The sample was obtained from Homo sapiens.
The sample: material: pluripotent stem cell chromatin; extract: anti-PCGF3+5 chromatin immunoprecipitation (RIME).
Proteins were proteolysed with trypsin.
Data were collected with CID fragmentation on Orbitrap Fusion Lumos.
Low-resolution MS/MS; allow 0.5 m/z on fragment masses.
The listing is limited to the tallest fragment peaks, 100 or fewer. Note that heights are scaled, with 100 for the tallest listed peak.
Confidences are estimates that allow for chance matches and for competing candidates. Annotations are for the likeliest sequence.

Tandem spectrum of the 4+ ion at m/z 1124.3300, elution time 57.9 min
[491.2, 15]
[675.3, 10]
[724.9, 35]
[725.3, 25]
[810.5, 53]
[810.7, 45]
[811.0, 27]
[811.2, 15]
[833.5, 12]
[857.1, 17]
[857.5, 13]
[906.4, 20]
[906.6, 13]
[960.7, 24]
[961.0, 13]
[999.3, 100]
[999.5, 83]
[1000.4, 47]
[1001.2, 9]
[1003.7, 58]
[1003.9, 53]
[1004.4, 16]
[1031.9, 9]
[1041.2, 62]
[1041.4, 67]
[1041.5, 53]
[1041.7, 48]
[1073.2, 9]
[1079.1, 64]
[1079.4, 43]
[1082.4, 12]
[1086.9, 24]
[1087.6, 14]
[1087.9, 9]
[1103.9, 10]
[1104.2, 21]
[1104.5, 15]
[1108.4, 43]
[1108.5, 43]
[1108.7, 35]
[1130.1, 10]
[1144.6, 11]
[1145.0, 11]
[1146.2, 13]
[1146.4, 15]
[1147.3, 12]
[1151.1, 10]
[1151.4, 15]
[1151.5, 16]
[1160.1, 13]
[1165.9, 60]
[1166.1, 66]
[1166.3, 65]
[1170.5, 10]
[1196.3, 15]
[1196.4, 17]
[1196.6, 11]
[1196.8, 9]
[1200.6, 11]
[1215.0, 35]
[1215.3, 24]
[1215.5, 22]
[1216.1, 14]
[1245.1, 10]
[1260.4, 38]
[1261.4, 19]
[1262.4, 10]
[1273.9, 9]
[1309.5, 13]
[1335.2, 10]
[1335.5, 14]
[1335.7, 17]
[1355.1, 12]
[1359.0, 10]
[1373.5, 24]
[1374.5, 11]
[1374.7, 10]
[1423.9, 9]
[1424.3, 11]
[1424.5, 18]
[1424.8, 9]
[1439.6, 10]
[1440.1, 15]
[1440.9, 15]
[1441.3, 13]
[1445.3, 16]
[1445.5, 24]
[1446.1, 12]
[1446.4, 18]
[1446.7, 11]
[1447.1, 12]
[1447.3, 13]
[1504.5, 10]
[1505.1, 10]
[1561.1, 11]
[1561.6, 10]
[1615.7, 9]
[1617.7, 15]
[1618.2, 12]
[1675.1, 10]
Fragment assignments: 675.3 [y5] | 999.3 [y8 +PNL] | 1146.4 [y9 +M(ox)] | 1260.4 [y10 +N] | 1373.5 [y11 +L] | 1615.7 [y13 +EI] | 491.2 [b2 +(tmtpro)-AD] | 1151.1 [b12^2] | 1215.0 [b13^2 +Q] | 1359.0 [b16^2 +S(-h2o)AF] | 1440.1 [b17^2 +Y] | 1505.1 [b18^2 +E] | 1003.7 [b18^3] | 1561.1 [b19^2 +I] | 1041.4 [b19^3] | 1617.7 [b20^2 +L] | 1079.1 [b20^3] | 1675.1 [b21^2 +N] | 1166.1 [b22^3 +M(ox)] | 1147.3 [y9 13C] | 1261.4 [y10 13C] | 1374.5 [y11 13C]
Ranked matches: {"(tmtpro)-ADAQQNK(tmtpro)FNK(tmtpro)DQQS(-h2o)AFYEILNM(ox)PNLNEEQR": "70%", "(tmtpro)-ADAQQNK(tmtpro)FNK(tmtpro)DQQSAFYE(-h2o)ILNM(ox)PNLNEEQR": "5%"}
The doubt is over which residue is modified.
Observed mass: 4493.291 Da